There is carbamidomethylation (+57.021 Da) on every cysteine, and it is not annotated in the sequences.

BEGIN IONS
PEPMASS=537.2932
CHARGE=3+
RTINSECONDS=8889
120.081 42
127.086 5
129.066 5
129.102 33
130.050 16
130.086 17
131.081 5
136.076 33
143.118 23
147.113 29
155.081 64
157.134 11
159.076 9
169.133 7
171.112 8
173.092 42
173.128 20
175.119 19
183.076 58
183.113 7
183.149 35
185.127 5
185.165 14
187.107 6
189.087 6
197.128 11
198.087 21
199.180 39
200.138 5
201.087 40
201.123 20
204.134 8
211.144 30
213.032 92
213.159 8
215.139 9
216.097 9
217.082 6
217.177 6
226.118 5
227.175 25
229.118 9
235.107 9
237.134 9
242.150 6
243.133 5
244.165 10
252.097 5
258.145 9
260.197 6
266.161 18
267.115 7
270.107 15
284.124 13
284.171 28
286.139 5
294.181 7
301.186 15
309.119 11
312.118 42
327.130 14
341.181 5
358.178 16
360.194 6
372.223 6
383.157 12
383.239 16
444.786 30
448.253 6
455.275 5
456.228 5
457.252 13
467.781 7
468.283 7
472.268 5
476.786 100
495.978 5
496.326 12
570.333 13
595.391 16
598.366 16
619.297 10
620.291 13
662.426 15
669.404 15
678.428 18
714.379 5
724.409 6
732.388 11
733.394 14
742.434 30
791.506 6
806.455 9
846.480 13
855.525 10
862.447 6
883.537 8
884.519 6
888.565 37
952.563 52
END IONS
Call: EAEASGLPLM[+15.9949]VIVHK
Reliability: almost certain, 99%
Modifications: oxidation on M10 | Molecular formula: C71H120N18O22S | Error: +2.0 ppm | Cleavages seen: 8 of 14 | Source protein: Thioredoxin domain-containing protein 12 (txndc12, Q503D8) | Organism: Danio rerio | Observed mass: 1608.858 Da | Order taken from the database: E1-A2, E3-L7, P8-L9
Labelled peaks: 129.102 -> y1-H2O | 130.086 -> y1-NH3 | 147.113 -> y1 | 173.092 -> a2 | 183.076 -> b2-H2O | 198.087 -> internal ASG-H2O | 201.087 -> b2 | 216.097 -> internal ASG | 258.145 -> internal SGL | 266.161 -> y2-H2O | 284.171 -> y2 | 312.118 -> b3-H2O | 358.178 -> internal PLM[+15.9949] | 360.194 -> internal LM[+15.9949]V | 383.157 -> b4-H2O | 383.239 -> y3 | 444.786 -> y8-CH4SO^2 | 476.786 -> y8^2 | 496.326 -> y4 | 570.333 -> internal PLM[+15.9949]VI | 595.391 -> y5 | 669.404 -> internal PLM[+15.9949]VIV | 678.428 -> y6-CH4SO | 742.434 -> y6 | 888.565 -> y8-CH4SO | 952.563 -> y8

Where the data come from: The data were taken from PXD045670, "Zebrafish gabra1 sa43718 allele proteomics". The sample is from Danio rerio. Conditions of this sample: material: whole brain homogenate. Digested with trypsin. MS instrument: Q Exactive.